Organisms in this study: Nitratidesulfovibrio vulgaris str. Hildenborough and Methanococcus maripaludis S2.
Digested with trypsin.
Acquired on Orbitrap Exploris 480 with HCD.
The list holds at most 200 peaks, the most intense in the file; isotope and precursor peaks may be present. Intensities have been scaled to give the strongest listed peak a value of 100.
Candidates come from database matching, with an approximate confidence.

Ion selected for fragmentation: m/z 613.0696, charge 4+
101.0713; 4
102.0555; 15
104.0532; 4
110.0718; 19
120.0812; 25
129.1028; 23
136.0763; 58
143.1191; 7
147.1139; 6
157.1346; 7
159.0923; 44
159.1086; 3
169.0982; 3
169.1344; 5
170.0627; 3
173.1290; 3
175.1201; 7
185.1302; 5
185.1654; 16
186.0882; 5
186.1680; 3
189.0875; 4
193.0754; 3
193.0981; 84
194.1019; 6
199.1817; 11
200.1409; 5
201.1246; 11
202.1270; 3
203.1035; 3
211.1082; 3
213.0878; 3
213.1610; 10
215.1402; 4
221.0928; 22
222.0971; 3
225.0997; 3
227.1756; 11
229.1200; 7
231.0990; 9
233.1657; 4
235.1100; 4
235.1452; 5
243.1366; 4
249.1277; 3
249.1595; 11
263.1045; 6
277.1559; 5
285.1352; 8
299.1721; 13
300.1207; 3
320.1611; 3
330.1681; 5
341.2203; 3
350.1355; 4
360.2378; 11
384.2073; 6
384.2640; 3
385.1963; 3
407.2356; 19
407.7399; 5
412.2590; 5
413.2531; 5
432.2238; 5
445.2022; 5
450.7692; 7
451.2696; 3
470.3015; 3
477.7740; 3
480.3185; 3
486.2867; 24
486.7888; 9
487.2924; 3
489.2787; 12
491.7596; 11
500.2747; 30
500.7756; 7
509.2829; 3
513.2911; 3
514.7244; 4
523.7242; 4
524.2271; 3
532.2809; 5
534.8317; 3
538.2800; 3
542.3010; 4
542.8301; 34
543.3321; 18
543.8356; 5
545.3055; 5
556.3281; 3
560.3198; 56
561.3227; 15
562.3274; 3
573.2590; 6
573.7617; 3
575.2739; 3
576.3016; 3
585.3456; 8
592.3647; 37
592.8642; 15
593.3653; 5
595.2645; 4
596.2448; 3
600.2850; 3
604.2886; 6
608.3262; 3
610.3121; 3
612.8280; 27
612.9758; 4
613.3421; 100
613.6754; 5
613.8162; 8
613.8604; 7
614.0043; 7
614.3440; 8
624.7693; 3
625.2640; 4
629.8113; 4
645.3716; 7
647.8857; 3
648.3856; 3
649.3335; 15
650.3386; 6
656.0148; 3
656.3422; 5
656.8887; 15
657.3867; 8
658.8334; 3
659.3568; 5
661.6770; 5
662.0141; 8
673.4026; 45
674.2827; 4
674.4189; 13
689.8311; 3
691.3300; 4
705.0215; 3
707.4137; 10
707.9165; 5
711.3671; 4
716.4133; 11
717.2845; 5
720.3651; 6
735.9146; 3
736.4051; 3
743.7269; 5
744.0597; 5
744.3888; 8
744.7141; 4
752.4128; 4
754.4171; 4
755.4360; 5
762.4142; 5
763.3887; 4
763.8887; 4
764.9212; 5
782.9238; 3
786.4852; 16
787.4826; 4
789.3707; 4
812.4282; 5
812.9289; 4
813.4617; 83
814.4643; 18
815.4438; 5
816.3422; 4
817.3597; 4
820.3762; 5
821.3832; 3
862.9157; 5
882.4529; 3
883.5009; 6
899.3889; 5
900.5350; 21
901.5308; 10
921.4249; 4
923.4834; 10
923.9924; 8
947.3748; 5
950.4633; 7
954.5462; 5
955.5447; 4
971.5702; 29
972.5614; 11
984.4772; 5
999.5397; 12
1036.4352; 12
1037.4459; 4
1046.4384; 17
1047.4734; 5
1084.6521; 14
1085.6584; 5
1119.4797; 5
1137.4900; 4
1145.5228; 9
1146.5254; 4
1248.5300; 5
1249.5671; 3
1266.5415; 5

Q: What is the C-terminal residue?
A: That is lysine (K).

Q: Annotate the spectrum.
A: [(147.1139, "y1"), (360.2378, "y3"), (489.2787, "y4"), (560.3198, "y5"), (673.4026, "y6"), (786.4852, "y7"), (900.5350, "y8"), (450.7692, "y8++"), (971.5702, "y9"), (486.2867, "y9++"), (1084.6521, "y10"), (542.8301, "y10++"), (592.3647, "y11++"), (656.8887, "y12++"), (707.4137, "y13++"), (764.9212, "y14++"), (815.4438, "y15++"), (923.4834, "y17++"), (661.6770, "y18+++"), (743.7269, "y20+++"), (221.0928, "b2"), (320.1611, "b3"), (604.2886, "b5"), (691.3300, "b6"), (820.3762, "b7"), (921.4249, "b8"), (1036.4352, "b9"), (1137.4900, "b10"), (1266.5415, "b11"), (129.1028, "y1-H2O"), (542.3010, "y5-H2O"), (883.5009, "y8-NH3"), (954.5462, "y9-NH3"), (477.7740, "y9-NH3++"), (647.8857, "y12-H2O++"), (648.3856, "y12-NH3++"), (1119.4797, "b10-H2O"), (1248.5300, "b11-H2O"), (624.7693, "b11-H2O++"), (193.0981, "a2"), (157.1346, "int LA-CO"), (185.1302, "int LA"), (185.1654, "int VL-CO"), (186.0882, "int AN"), (199.1817, "int LI-CO"), (201.1246, "int EV-CO"), (203.1035, "int ET-CO"), (211.1082, "int EV-H2O"), (213.0878, "int ET-H2O"), (213.1610, "int VL"), (225.0997, "int HS"), (227.1756, "int LI"), (229.1200, "int EV"), (231.0990, "int ET"), (285.1352, "int FH"), (299.1721, "int LAN"), (330.1681, "int TEV"), (341.2203, "int NLI"), (384.2073, "int VFH"), (412.2590, "int LANL"), (102.0555, "imm(E)"), (110.0718, "imm(H)"), (120.0812, "imm(F)"), (136.0763, "imm(Y)"), (186.1680, "int VL-CO isotope"), (194.1019, "a2 isotope"), (202.1270, "int EV-CO isotope"), (222.0971, "b2 isotope"), (451.2696, "y8++ isotope"), (486.7888, "y9++ isotope"), (487.2924, "y9++ 2nd isotope"), (543.3321, "y10++ isotope"), (543.8356, "y10++ 2nd isotope"), (561.3227, "y5 isotope"), (562.3274, "y5 2nd isotope"), (592.8642, "y11++ isotope"), (593.3653, "y11++ 2nd isotope"), (657.3867, "y12++ isotope"), (662.0141, "y18+++ isotope"), (707.9165, "y13++ isotope"), (744.0597, "y20+++ isotope"), (744.3888, "y20+++ 2nd isotope"), (787.4826, "y7 isotope"), (821.3832, "b7 isotope"), (901.5308, "y8 isotope"), (923.9924, "y17++ isotope"), (955.5447, "y9-NH3 isotope"), (1037.4459, "b9 isotope"), (1085.6584, "y10 isotope")]

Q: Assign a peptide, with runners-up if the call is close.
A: GYVFHSETDTEVLANLIAEGRK
P(correct): 99%

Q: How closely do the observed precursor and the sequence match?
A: m/z (calc) = 613.0644; error = +8.5 ppm.

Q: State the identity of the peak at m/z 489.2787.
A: m/z 489.2787 is due to y4, that is, the last 4 residues (EGRK), charge 1+.